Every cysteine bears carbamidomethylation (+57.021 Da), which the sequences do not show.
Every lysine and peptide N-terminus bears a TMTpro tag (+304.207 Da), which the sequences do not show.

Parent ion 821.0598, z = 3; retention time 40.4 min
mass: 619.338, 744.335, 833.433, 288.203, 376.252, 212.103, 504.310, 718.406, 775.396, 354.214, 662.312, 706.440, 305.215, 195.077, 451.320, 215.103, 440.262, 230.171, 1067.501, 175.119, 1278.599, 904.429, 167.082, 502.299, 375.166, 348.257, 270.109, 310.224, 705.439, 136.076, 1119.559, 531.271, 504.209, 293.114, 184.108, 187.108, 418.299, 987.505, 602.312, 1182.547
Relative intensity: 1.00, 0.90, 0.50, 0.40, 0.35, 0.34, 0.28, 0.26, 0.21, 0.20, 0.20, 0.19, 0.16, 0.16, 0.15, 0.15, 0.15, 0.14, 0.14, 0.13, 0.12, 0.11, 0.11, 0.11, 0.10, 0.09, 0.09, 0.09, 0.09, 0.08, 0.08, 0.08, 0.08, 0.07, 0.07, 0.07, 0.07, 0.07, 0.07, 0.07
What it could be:
1) AQDVDATNPNYEIM(ox)CMIR [75%]
2) AQDVDATNPNYEIMCM(ox)IR [15%]
Neutral mass: 2460.158 Da
Ions assigned (top candidate): 136.08 = Imm-Y | 175.12 = y1 | 184.11 = internal NP-CO | 187.11 = internal DV-CO | 212.10 = internal NP | 215.10 = internal DV | 288.20 = y2 | 293.11 = internal YE | 305.22 = intact tag | 348.26 = a1 | 375.17 = internal PNY | 376.25 = b1 | 504.21 = internal PNYE | 504.31 = b2 | 602.31 = b3-NH3 | 619.34 = b3 | 662.31 = y5-CH4SO | 718.41 = b4 | 775.40 = y6-CH4SO | 833.43 = b5 | 987.51 = b7-H2O | 1067.50 = y8-CH4SO | 1119.56 = b8 | 1278.60 = y10-CH4SO

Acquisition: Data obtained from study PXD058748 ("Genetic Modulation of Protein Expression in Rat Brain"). Sample from Rattus norvegicus. The sample was digested using trypsin. For these measurements the instrument was Orbitrap Fusion and fragmentation was done by HCD.